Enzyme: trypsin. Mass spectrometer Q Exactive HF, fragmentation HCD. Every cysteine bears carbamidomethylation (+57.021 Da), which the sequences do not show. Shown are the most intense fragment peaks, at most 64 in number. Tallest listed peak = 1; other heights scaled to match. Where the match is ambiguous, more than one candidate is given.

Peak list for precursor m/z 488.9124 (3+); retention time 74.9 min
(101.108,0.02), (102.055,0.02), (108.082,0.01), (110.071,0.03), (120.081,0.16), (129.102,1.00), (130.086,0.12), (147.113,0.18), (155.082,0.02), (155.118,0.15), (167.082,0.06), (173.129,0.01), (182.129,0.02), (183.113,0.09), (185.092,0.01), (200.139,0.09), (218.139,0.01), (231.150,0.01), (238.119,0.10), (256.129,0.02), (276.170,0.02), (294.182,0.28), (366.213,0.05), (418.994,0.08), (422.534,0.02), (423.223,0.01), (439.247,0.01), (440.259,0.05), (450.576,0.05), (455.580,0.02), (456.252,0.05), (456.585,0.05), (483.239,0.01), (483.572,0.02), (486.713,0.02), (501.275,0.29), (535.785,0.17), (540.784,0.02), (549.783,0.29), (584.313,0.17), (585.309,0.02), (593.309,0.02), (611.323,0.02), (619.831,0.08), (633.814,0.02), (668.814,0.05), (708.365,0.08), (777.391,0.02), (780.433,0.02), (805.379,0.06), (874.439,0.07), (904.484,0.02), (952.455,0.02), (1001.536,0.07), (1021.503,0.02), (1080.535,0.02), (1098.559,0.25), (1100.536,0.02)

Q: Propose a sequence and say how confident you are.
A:
1. KAPS[+79.9663]PPRVEEFK, probability 99%

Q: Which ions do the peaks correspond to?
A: 101.108 is a1; 102.055 is Imm-E; 120.081 is Imm-F; 129.102 is y1-18; 130.086 is y1-17; 147.113 is y1; 182.129 is b2-18; 183.113 is b2-17; 200.139 is b2; 276.170 is y2-18; 294.182 is y2; 366.213 is b4-98; 422.534 is y10^3+; 423.223 is y3; 456.252 is precursor-98^3+; 456.585 is precursor-98^3+ isotope; 483.239 is precursor-17^3+; 483.572 is precursor-17^3+ isotope; 501.275 is y8^2+; 535.785 is y9-98^2+; 584.313 is y10-98^2+; 619.831 is y11-98^2+; 668.814 is y11^2+; 708.365 is int PPRVEE; 904.484 is y7; 1001.536 is y8